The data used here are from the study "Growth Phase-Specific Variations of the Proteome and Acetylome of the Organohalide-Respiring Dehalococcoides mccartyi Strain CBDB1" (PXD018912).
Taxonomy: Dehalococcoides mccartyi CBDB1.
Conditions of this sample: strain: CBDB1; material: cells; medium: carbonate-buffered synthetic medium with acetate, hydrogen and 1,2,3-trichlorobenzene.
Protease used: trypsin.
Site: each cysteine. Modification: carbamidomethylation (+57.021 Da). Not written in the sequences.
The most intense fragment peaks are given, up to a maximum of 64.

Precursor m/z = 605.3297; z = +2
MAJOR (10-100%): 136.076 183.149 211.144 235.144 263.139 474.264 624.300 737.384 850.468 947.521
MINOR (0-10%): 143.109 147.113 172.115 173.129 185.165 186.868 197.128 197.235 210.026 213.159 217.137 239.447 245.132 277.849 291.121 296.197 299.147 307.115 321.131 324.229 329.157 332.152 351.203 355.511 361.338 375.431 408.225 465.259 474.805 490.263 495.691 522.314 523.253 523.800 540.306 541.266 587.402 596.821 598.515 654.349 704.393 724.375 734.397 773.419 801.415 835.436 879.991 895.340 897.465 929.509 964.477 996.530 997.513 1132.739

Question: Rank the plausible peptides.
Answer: YVPIITDGGFK, almost certain

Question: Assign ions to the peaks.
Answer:
y1 +K	147.113
y3 +GF	351.203
y4 +G	408.225
y5 +D	523.253
y6 +T	624.300
y7 +I	737.384
y8 +I	850.468
y9 +P	947.521
y9++	474.264
y10++ +V	523.800
b2 +YV	263.139
y9-H2O	929.509
y9-H2O++	465.259
a2	235.144
precursor-NH3++	596.821
internal PI-CO	183.149
internal VP	197.128
internal PI	211.144
internal PII	324.229
internal PIITD	540.306
imm(Y)	136.076

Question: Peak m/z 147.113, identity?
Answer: Assignment for m/z 147.113: y1, i.e. the last residue (K), charge 1+.

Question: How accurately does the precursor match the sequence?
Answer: The calculated m/z equals 605.3293; accordingly, the error equals +0.6 ppm.